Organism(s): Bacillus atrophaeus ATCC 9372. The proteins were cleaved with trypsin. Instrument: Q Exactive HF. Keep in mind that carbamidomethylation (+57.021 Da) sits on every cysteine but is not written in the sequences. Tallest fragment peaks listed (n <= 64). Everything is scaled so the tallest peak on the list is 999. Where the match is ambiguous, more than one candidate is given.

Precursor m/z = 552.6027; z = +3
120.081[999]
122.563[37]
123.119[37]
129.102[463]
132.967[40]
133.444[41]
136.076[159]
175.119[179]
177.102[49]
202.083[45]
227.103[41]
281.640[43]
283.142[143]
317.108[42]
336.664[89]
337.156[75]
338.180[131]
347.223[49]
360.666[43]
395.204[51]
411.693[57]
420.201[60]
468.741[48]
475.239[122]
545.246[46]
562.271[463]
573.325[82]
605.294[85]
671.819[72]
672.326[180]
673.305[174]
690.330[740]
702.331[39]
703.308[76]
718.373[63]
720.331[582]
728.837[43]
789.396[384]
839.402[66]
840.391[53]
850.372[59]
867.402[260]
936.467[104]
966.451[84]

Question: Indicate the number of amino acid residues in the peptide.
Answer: It has 14 residues.

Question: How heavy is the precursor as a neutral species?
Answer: 1654.786 Da; that is (m/z − 1.00728) times 3.

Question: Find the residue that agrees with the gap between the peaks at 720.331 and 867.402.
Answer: The residue mass of phenylalanine (F) is 147.068, which matches the gap of 147.071.

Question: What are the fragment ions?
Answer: 120.081 b3-H2O++, 136.076 imm. Y, 175.119 y1+, 202.083 internal-SN, 281.640 y4++, 317.108 internal-SND, 336.664 y5-H2O++, 337.156 y5-NH3++, 338.180 y2+, 360.666 b7++, 395.204 y6++, 468.741 y7++, 475.239 y3+, 545.246 y4-NH3+, 562.271 y4+, 605.294 b6+, 672.326 y5-H2O+, 673.305 y5-NH3+, 690.330 y5+, 702.331 b7-H2O+, 703.308 b7-NH3+, 720.331 b7+, 728.837 y12++, 789.396 y6+, 839.402 a8+, 850.372 b8-NH3+, 867.402 b8+, 936.467 y7+, 966.451 b9+

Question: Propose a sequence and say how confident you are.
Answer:
* KAGFSNDFVQSHYR (0.99)

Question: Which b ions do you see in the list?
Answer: b6, b7, b8 and b9.